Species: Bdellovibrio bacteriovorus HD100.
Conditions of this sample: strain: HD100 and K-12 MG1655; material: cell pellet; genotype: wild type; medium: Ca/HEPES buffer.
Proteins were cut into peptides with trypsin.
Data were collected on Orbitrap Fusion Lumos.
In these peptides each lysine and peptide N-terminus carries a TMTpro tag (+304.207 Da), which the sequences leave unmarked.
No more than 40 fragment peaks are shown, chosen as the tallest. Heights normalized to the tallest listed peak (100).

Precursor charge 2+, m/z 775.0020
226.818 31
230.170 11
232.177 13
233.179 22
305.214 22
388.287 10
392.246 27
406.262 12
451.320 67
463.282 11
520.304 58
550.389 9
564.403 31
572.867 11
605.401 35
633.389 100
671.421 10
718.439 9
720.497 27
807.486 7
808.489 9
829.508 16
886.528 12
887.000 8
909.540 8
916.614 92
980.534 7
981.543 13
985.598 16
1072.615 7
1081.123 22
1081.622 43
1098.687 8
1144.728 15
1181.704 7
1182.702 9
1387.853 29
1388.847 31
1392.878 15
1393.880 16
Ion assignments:
m/z 633.39: b_4
m/z 916.61: y_6
m/z 451.32: y_1
m/z 520.30: b_3
m/z 564.40: y_2
m/z 392.25: b_1
m/z 720.50: y_4
m/z 305.21: tag ion
m/z 829.51: b_6
m/z 985.60: b_8
m/z 886.53: b_7
m/z 463.28: b_2
m/z 1098.69: b_9
Proposed sequence: SAGIPVGVIK [near certain, 99%]
Elemental formula: C59[13C]14H127N13[15N]4O18
Monoisotopic mass: 1547.9896 Da
Intensity explained: 54%
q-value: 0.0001